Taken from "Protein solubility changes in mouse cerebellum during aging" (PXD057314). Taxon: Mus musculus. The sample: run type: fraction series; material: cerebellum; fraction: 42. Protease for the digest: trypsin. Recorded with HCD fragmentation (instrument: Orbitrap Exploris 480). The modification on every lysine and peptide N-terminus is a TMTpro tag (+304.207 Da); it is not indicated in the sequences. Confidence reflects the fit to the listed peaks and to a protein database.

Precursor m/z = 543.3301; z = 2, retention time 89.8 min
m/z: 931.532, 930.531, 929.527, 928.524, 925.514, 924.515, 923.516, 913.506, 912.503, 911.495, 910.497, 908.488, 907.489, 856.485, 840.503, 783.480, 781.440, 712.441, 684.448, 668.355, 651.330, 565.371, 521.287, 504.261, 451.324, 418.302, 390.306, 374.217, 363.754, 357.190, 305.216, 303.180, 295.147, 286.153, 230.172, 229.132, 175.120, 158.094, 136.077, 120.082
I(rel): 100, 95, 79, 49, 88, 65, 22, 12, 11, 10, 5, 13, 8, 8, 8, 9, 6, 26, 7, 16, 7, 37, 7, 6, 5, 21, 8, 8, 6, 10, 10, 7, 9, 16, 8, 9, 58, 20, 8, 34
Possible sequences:
1. LFFAGAR, 99%
Elemental formula: C46[13C]7H81N11[15N]2O11
Mass error: +9.4 ppm
Protein match: Large neutral amino acids transporter small subunit 2 (Slc7a8, Q9QXW9)
Position in protein: 339-345
Protein's organism: Mus musculus
Precursor neutral mass: 1084.646 Da
Residues whose order the peaks leave open: none
Fragment ions: imm. F (120.082), y1-NH3 (158.094), y1 (175.120), y2-NH3 (229.132), y3-NH3 (286.153), y3 (303.180), whole tag (305.216), y4-NH3 (357.190), y4 (374.217), a1 (390.306), b1 (418.302), y5-NH3 (504.261), y5 (521.287), b2 (565.371), y6-NH3 (651.330), y6 (668.355), a3 (684.448), b3 (712.441), b4 (783.480), b5 (840.503)